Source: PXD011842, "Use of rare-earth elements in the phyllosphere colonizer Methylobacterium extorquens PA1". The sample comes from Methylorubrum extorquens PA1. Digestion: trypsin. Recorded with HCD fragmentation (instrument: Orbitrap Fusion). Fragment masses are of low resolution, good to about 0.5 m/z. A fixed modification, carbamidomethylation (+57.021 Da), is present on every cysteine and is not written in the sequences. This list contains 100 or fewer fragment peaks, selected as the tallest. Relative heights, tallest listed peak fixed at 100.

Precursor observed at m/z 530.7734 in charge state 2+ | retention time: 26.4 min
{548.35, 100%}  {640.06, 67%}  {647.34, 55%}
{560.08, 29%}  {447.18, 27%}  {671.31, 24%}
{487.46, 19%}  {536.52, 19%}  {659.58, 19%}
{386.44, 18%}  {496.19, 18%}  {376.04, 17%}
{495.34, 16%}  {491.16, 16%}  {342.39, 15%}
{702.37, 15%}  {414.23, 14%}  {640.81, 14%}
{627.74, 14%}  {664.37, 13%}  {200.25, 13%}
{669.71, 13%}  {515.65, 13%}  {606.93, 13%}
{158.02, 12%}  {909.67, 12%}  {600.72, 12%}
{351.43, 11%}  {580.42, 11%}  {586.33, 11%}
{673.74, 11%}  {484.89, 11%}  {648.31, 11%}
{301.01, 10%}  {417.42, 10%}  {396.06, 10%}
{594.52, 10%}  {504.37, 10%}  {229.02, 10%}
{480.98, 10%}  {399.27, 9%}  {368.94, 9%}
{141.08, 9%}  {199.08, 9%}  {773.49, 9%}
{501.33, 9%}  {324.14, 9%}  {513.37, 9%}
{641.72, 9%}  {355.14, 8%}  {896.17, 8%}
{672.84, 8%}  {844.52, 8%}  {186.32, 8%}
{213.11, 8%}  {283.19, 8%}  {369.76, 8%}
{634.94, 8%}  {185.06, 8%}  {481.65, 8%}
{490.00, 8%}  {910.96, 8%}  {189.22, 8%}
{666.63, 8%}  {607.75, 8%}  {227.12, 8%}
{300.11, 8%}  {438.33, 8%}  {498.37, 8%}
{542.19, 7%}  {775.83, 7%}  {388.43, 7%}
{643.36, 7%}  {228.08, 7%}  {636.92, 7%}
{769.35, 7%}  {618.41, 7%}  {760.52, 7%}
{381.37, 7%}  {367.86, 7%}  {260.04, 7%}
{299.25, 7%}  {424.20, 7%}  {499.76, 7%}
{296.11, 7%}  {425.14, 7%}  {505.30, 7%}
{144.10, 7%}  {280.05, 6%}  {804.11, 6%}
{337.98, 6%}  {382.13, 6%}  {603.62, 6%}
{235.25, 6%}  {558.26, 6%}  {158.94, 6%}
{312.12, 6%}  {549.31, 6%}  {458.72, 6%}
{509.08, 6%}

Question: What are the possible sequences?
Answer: {"GGADLVTASGGR": "99%"}

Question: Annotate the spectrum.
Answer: 158.02 is a3 or y1-NH3, 283.19 is b4-H2O, 301.01 is b4, 324.14 is y7^2, 376.04 is y4, 414.23 is b5, 447.18 is y5, 495.34 is b6-H2O, 513.37 is b6, 548.35 is y6, 549.31 is y6 M+1, 647.34 is y7, 648.31 is y7 M+1

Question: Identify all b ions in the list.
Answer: b4, b5 and b6.

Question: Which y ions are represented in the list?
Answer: y4, y5, y6 and y7.

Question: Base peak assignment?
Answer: m/z 548.35 represents y6, namely the last 6 residues (TASGGR), charge 1+.